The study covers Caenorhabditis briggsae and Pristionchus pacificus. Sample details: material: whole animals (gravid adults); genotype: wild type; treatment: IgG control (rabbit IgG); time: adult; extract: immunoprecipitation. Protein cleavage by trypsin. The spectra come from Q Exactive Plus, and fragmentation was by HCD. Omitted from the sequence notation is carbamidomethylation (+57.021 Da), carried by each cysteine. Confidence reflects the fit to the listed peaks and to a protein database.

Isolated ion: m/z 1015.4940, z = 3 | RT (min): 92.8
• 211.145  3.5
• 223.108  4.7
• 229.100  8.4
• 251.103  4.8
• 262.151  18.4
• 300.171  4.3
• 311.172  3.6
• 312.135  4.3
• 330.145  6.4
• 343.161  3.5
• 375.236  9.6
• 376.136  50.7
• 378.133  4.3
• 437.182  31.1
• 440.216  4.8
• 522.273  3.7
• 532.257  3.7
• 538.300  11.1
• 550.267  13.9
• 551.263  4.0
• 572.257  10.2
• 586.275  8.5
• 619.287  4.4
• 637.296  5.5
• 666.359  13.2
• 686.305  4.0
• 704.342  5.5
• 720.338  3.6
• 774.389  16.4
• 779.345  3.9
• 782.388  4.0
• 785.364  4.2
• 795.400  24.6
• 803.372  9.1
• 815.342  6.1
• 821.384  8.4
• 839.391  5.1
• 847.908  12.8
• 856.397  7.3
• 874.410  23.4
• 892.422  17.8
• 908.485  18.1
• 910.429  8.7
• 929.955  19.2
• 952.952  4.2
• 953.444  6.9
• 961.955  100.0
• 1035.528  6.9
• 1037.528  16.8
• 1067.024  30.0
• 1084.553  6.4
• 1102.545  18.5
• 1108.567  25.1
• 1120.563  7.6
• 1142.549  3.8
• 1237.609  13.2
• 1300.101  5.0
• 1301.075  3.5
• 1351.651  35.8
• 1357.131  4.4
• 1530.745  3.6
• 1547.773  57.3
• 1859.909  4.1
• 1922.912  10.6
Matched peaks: y2 262.151; y3 375.236; y4 538.300; y5 666.359; y6 795.400; y7 908.485; y8 1037.528; y9 1108.567; y10 1237.609; y11 1351.651; y13 1547.773; y13++ 774.389; y14++ 847.908; y16 1922.912; y16++ 961.955; y18++ 1067.024; y19++ 1102.545; b2 251.103; b3 437.182; b4 550.267; b5 637.296; b7 839.391; b8 910.429; b10 1120.563; y13-NH3 1530.745; y16-CH4SO++ 929.955; y16-H2O++ 952.952; y16-NH3++ 953.444; b4-H2O 532.257; b5-H2O 619.287; b6-H2O 720.338; b7-H2O 821.384; b8-H2O 892.422; a2 223.108; a4 522.273; int. PI 211.145; int. PM 229.100; int. WL 300.171; int. PVN 311.172; int. VNE 343.161; int. PMM(+15.99) 376.136; int. PVNE 440.216; int. PMM(+15.99)PV 572.257; int. PIPMM(+15.99) 586.275; int. PMM(+15.99)PVN 686.305
Sequences that fit:
  SYWLSTTAPIPMM(+15.99)PVNEAEIEQYISR as its M+2 isotope (85%)
  SYWLSTTAPIPM(+15.99)MPVNEAEIEQYISR as its M+2 isotope (5%)
The site of the modification is ambiguous.
Matched intensity: 86%; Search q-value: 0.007; From protein: Let-2 (WBGene00107315, A0A2A6C679); Residues: 1602-1627; Taxon: Pristionchus pacificus; Precursor neutral mass: 3043.460 Da (M+2 peak); Residues the ladder does not order: S1-Y2, P9-I10, P11-M12, P14-V15, S25-R26